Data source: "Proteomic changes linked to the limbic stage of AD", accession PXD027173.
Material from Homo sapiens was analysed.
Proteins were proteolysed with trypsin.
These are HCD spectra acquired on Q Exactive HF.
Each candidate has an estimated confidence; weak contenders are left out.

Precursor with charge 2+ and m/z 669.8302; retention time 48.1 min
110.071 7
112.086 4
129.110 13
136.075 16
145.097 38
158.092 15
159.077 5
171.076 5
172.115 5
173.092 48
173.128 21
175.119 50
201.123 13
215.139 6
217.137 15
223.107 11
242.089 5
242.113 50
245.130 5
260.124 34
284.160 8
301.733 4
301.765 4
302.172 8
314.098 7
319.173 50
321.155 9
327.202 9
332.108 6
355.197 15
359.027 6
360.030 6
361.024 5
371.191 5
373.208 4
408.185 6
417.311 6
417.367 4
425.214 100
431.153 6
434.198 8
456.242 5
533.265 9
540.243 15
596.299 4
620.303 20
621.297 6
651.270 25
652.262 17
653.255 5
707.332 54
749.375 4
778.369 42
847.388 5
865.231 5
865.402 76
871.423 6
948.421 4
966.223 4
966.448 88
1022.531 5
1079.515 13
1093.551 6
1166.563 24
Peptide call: TASLTSASSVDGSR
Assignment confidence: 0.99
Next best: n/a
Molecular formula: C52H91N17O24
Monoisotopic mass: 1337.6423 Da
Cleavages seen: 11 of 13
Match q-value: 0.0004
Protein match: Protein NDRG4 (NDRG4, Q9ULP0)
Order not shown by the fragments: T1-A2, G12-S13
Peak labels: 112.086 [immonium R-NH3], 145.097 [a2], 158.092 [y1-NH3], 159.077 [int(AS)], 173.092 [b2], 173.128 [int(SL-CO)], 175.119 [y1], 201.123 [int(SL)], 215.139 [int(LT)], 242.113 [b3-H2O], 260.124 [b3], 284.160 [int(SLT-H2O)], 302.172 [int(SLT)], 319.173 [y3], 355.197 [b4-H2O], 373.208 [b4], 434.198 [y4], 456.242 [b5-H2O], 533.265 [y5], 620.303 [y6], 707.332 [y7], 778.369 [y8], 847.388 [y9-H2O], 865.402 [y9], 966.448 [y10], 1166.563 [y12]